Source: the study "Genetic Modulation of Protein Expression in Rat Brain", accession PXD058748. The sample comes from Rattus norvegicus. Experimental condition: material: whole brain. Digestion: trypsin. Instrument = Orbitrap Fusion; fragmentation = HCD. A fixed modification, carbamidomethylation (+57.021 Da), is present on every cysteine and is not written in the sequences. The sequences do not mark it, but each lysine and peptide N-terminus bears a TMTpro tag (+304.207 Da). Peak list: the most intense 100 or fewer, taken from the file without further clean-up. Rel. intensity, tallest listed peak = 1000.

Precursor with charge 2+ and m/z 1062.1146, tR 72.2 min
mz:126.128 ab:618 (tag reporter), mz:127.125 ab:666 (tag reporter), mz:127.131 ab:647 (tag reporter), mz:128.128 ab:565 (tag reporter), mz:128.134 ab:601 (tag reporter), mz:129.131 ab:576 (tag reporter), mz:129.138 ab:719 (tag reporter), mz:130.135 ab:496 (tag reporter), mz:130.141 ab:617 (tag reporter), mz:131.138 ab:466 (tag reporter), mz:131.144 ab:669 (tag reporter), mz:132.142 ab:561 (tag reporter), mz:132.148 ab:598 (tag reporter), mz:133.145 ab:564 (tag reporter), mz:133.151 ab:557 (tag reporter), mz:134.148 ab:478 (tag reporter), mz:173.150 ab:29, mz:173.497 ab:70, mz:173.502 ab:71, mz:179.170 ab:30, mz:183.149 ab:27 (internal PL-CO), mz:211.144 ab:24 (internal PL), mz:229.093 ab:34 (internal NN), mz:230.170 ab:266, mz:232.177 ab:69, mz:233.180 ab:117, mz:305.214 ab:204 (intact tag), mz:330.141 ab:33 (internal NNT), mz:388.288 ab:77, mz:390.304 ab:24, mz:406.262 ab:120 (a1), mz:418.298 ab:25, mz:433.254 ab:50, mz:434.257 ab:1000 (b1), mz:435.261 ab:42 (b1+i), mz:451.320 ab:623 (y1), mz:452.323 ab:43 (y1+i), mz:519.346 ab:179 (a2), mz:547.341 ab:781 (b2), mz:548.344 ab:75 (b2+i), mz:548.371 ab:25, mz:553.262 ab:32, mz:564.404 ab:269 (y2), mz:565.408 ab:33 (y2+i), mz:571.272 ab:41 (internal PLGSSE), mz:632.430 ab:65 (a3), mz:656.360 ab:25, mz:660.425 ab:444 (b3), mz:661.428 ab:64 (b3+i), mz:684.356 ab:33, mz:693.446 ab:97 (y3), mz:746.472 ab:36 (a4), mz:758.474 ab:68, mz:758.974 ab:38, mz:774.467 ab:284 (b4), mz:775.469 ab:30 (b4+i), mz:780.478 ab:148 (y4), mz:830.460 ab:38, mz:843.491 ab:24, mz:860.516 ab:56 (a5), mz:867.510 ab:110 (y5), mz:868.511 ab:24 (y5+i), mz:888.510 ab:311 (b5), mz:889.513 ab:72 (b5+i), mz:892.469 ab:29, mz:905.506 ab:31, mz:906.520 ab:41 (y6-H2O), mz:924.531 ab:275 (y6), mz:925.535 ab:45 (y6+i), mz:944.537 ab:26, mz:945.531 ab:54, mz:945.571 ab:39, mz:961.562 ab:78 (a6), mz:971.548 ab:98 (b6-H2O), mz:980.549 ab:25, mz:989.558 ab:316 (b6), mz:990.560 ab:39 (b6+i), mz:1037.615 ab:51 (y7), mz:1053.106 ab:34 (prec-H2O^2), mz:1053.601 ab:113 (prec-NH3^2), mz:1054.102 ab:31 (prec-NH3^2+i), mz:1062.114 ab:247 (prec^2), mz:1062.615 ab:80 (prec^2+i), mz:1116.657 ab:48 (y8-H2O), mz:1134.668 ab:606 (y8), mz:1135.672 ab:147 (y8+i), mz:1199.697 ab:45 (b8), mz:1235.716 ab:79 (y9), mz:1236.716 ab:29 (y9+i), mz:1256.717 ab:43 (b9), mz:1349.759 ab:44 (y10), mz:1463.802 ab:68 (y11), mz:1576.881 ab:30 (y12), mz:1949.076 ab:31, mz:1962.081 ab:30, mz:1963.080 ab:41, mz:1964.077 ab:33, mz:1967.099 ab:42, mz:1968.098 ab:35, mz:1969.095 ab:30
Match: EIINNTPLGSSELK (99%)
Modified residues: only the fixed ones; Calculated mass: 2122.2131 Da; Precursor mass error: +0.7 ppm; Bond coverage: 13 of 13; Protein match: IQ calmodulin-binding motif-containing protein 1 (Iqcb1, A0A8I5ZLP5); Taxon: Rattus norvegicus; Precursor neutral mass: 2122.215 Da